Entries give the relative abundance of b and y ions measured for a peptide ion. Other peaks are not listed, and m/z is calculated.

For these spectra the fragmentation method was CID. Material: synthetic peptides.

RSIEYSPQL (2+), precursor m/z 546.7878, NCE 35
244.140;11 "b2"
260.160;22 "y2"
325.169;1 "b5^2+"
357.213;545 "y3"
357.224;545 "b3"
368.685;8 "b6^2+"
417.211;20 "b7^2+"
444.245;304 "y4"
481.241;679 "b8^2+"
486.267;96 "b4"
607.309;52 "y5"
649.330;389 "b5"
736.351;999 "y6"
736.362;999 "b6"
833.415;14 "b7"
849.435;5 "y7"
936.467;1 "y8"
961.474;156 "b8"

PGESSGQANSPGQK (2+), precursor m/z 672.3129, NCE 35
284.124;390 "b3"
332.193;74 "y3"
371.156;144 "b4"
429.246;964 "y4"
443.723;9 "y9^2+"
458.188;136 "b5"
487.239;76 "y10^2+"
515.210;139 "b6"
516.278;431 "y5"
623.787;106 "y13^2+"
630.321;493 "y6"
643.268;290 "b7"
701.358;999 "y7"
714.305;144 "b8"
828.348;311 "b9"
829.416;399 "y8"
886.438;826 "y9"
915.380;336 "b10"
973.470;563 "y10"
1012.433;11 "b11"
1060.502;885 "y11"
1069.454;18 "b12"
1189.544;52 "y12"
1197.513;204 "b13"
1246.566;304 "y13"

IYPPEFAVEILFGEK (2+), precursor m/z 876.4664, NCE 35
277.155;5 "b2"
333.177;2 "y3"
374.207;2 "b3"
418.232;1 "y7^2+"
480.245;4 "y4"
503.284;1 "y9^2+"
593.329;4 "y5"
600.303;1 "b5"
641.340;1 "y11^2+"
706.413;2 "y6"
738.393;999 "y13^2+"
747.371;2 "b6"
818.408;6 "b7"
819.924;7 "y14^2+"
835.456;6 "y7"
917.477;4 "b8"
934.524;3 "y8"
1005.562;3 "y9"
1046.519;6 "b9"
1152.630;2 "y10"
1159.603;6 "b10"
1272.688;2 "b11"
1281.672;1 "y11"
1378.725;13 "y12"
1419.756;3 "b12"
1475.778;24 "y13"
1476.777;21 "b13"

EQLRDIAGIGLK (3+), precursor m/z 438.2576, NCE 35
147.113;9 "y1"
159.113;1 "y3^2+"
215.655;5 "y4^2+"
244.166;13 "y5^2+"
258.108;9 "b2"
260.197;8 "y2"
264.150;2 "b4^2+"
279.684;131 "y6^2+"
317.218;81 "y3"
321.664;3 "b5^2+"
336.226;9 "y7^2+"
371.193;4 "b3"
378.206;24 "b6^2+"
393.740;3 "y8^2+"
413.725;28 "b7^2+"
430.302;49 "y4"
471.790;121 "y9^2+"
487.324;459 "y5"
498.777;3 "b9^2+"
527.288;4 "b10^2+"
527.294;4 "b4"
528.332;57 "y10^2+"
558.361;999 "y6"
583.830;4 "b11^2+"
592.362;4 "y11^2+"
642.321;3 "b5"
671.445;10 "y7"
755.405;2 "b6"
786.472;10 "y8"
826.442;1 "b7"
883.463;1 "b8"
996.547;1 "b9"

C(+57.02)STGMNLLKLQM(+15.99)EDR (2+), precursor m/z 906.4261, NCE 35
290.146;129 "y2"
349.118;38 "b3"
406.139;24 "b4"
419.188;45 "y3"
468.234;39 "y7^2+"
503.246;54 "b9^2+"
524.776;42 "y8^2+"
537.180;39 "b5"
566.224;142 "y4"
581.318;23 "y9^2+"
623.818;10 "b11^2+"
638.340;68 "y10^2+"
651.223;79 "b6"
694.282;388 "y5"
697.335;33 "b12^2+"
703.860;70 "y11^2+"
732.371;243 "y12^2+"
761.857;16 "b13^2+"
764.307;140 "b7"
782.895;245 "y13^2+"
807.367;999 "y6"
826.411;172 "y14^2+"
877.391;218 "b8"
935.461;731 "y7"
1005.486;102 "b9"
1048.546;518 "y8"
1118.570;401 "b10"
1161.630;193 "y9"
1246.628;159 "b11"
1275.673;209 "y10"
1393.664;22 "b12"
1406.713;29 "y11"
1463.734;50 "y12"
1522.706;94 "b13"
1564.782;35 "y13"
1637.733;262 "b14"

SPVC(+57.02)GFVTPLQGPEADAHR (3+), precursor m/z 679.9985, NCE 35
284.160;90 "b3"
285.143;20 "y5^2+"
312.178;57 "y2"
349.664;2 "y6^2+"
383.215;149 "y3"
398.191;330 "y7^2+"
426.702;413 "y8^2+"
444.191;95 "b4"
490.731;80 "y9^2+"
498.242;166 "y4"
501.213;34 "b5"
547.273;50 "y10^2+"
569.279;191 "y5"
595.799;833 "y11^2+"
646.323;276 "y12^2+"
648.281;140 "b6"
695.857;170 "y13^2+"
698.322;90 "y6"
747.349;243 "b7"
769.392;85 "y14^2+"
795.374;589 "y7"
797.902;466 "y15^2+"
848.397;514 "b8"
852.396;984 "y8"
877.918;999 "y16^2+"
927.452;273 "y17^2+"
932.438;73 "b18^2+"
945.450;30 "b9"
980.454;222 "y9"
1058.534;225 "b10"
1093.538;26 "y10"
1186.593;172 "b11"
1190.591;92 "y11"
1243.614;92 "b12"
1291.639;14 "y12"
1469.709;1 "b14"
1655.773;2 "b16"
1726.811;1 "b17"

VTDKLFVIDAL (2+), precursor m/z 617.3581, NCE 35
201.123;22 "b2"
203.139;81 "y2"
279.168;1 "b5^2+"
316.150;10 "b3"
318.166;317 "y3"
402.237;2 "b7^2+"
431.250;267 "y4"
444.245;59 "b4"
458.779;68 "b8^2+"
459.787;3 "y8^2+"
516.292;634 "b9^2+"
517.300;7 "y9^2+"
530.318;227 "y5"
551.811;867 "b10^2+"
557.329;158 "b5"
567.824;16 "y10^2+"
677.387;130 "y6"
704.398;355 "b6"
790.471;18 "y7"
803.466;584 "b7"
916.550;999 "b8"
918.566;24 "y8"
1031.577;191 "b9"
1033.593;80 "y9"
1102.614;135 "b10"
1134.641;12 "y10"

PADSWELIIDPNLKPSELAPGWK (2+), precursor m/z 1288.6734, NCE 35
371.156;5 "b4"
390.214;3 "y3"
487.266;152 "y4"
557.235;18 "b5"
558.303;27 "y5"
613.351;12 "y11^2+"
670.372;5 "y12^2+"
671.388;21 "y6"
686.278;61 "b6"
718.898;5 "y13^2+"
776.412;1 "y14^2+"
796.920;2 "b14^2+"
799.362;182 "b7"
800.430;67 "y7"
832.954;3 "y15^2+"
845.446;1 "b15^2+"
887.462;7 "y8"
888.962;3 "b16^2+"
889.496;4 "y16^2+"
912.446;223 "b8"
946.038;6 "y17^2+"
953.483;3 "b17^2+"
984.515;199 "y9"
1010.559;23 "y18^2+"
1025.530;100 "b9"
1045.544;7 "b19^2+"
1094.070;4 "b20^2+"
1103.599;14 "y19^2+"
1112.610;70 "y10"
1122.581;34 "b21^2+"
1140.557;304 "b10"
1147.115;87 "y20^2+"
1204.628;23 "y21^2+"
1225.694;36 "y11"
1237.610;4 "b11"
1339.737;15 "y12"
1351.653;8 "b12"
1436.790;999 "y13"
1464.737;35 "b13"
1551.817;212 "y14"
1592.832;28 "b14"
1664.901;165 "y15"
1689.885;2 "b15"
1776.917;3 "b16"
1777.985;63 "y16"
1891.069;32 "y17"
1905.959;15 "b17"

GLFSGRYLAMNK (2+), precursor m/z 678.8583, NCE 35
261.156;264 "y2"
318.181;46 "b3"
370.194;43 "y6^2+"
391.203;34 "b7^2+"
392.196;246 "y3"
405.213;20 "b4"
447.745;18 "b8^2+"
448.245;19 "y7^2+"
462.235;11 "b5"
463.233;340 "y4"
476.755;34 "y8^2+"
483.264;45 "b9^2+"
520.271;164 "y9^2+"
548.784;70 "b10^2+"
576.317;164 "y5"
593.805;720 "y10^2+"
618.336;144 "b6"
650.348;90 "y11^2+"
739.381;83 "y6"
781.399;133 "b7"
894.483;727 "b8"
895.482;335 "y7"
952.503;174 "y8"
965.520;834 "b9"
1039.535;271 "y9"
1096.561;999 "b10"
1186.604;102 "y10"
1210.604;447 "b11"